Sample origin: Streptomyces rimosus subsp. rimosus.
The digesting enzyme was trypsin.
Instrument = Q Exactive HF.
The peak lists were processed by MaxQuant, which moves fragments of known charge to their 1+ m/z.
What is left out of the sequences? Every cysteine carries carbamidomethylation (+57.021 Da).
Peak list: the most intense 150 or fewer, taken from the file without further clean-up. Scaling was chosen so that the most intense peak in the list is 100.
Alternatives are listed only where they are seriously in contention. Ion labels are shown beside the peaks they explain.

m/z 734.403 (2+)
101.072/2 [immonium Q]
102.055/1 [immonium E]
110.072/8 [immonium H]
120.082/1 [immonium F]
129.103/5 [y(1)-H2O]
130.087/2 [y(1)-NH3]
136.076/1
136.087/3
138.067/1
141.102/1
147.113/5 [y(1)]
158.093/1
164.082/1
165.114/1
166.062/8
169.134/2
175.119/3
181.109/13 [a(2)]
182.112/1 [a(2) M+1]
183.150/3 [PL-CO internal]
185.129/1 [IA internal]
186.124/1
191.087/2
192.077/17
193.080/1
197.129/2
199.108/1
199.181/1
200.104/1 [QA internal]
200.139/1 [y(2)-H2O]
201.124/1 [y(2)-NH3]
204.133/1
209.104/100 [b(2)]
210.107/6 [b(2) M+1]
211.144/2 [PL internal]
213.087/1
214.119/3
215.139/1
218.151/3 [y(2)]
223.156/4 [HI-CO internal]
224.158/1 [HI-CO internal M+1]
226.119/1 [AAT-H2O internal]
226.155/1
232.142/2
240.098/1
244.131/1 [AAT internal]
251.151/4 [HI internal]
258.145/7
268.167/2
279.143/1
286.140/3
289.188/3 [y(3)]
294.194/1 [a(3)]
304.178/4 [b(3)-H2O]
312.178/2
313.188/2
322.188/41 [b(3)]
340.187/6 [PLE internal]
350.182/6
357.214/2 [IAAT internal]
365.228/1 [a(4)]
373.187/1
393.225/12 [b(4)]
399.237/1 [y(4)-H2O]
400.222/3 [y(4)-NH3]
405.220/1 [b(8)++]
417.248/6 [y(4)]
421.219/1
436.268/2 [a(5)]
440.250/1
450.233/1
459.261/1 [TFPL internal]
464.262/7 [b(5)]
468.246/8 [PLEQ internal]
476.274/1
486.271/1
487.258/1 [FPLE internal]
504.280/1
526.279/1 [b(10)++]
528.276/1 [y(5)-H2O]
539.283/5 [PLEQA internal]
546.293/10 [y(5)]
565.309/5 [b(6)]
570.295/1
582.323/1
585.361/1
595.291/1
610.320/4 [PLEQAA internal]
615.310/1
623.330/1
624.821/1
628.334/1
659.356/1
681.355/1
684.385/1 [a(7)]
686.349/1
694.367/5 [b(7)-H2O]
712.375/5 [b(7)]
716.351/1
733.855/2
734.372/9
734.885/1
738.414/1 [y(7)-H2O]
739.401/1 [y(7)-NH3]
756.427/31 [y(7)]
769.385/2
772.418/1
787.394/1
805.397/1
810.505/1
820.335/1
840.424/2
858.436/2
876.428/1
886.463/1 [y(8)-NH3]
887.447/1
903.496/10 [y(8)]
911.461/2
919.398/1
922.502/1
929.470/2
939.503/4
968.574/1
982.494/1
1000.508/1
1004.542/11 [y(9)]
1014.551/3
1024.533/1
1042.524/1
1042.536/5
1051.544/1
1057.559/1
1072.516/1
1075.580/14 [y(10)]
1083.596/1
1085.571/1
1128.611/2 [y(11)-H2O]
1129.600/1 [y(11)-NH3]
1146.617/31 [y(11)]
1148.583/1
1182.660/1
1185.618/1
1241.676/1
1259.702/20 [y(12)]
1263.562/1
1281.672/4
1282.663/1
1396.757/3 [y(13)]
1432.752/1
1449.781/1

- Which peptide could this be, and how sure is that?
  AHIAATFPLEQAAK 99%

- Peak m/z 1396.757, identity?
  The ion observed at m/z 1396.757 is y(13). It represents the last 13 residues (HIAATFPLEQAAK), charge 1+.